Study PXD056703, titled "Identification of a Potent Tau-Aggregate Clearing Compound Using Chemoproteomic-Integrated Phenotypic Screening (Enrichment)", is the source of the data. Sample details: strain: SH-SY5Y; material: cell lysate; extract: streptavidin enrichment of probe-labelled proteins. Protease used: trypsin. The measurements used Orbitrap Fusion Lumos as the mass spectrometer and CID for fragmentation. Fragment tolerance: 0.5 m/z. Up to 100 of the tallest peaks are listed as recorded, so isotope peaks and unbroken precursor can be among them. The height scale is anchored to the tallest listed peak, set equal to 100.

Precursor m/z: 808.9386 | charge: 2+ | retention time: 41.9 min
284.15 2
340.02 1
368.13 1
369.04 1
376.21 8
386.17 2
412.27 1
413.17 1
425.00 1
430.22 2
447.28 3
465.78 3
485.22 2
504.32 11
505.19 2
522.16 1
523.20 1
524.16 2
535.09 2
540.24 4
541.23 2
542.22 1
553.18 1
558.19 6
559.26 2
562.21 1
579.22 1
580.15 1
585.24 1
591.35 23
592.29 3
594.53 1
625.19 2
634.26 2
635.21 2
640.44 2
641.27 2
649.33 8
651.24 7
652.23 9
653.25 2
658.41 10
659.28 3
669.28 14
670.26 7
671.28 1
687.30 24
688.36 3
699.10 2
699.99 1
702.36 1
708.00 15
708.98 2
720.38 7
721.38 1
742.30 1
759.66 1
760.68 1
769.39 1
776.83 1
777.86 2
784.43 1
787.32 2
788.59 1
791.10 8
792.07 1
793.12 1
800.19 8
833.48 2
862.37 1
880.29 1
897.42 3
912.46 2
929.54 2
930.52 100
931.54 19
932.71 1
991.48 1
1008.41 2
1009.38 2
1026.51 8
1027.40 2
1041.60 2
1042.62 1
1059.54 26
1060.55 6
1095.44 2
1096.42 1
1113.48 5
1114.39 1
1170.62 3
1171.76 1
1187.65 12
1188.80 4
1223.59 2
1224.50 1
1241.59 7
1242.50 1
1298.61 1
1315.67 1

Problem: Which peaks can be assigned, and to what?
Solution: 376.21: y1, 447.28: y2, 465.78: y7²⁺, 504.32: y3, 505.19: y3 M+1, 540.24: b5-H2O, 558.19: b5, 559.26: b5 M+1, 591.35: y4, 592.29: y4 M+1, 649.33: y10-H2O²⁺, 658.41: y10²⁺, 669.28: b6-H2O, 687.30: b6, 688.36: b6 M+1, 708.00: y11²⁺, 720.38: y5, 721.38: y5 M+1, 800.19: parent-H2O²⁺, 833.48: y6, 897.42: b8, 930.52: y7, 931.54: y7 M+1, 1026.51: b9, 1027.40: b9 M+1, 1059.54: y8, 1060.55: y8 M+1, 1113.48: b10, 1114.39: b10 M+1, 1187.65: y9, 1188.80: y9 M+1, 1223.59: b12-H2O, 1241.59: b12, 1242.50: b12 M+1

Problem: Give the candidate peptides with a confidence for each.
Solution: TTVQQEPLESGAK[+229.1629] - almost certain, 99%

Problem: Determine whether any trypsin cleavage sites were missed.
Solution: Count: 0.

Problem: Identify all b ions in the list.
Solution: b5, b6, b8, b9, b10 and b12.

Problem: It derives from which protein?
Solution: YLP motif-containing protein 1 (YLPM1, P49750), residues 258 to 270.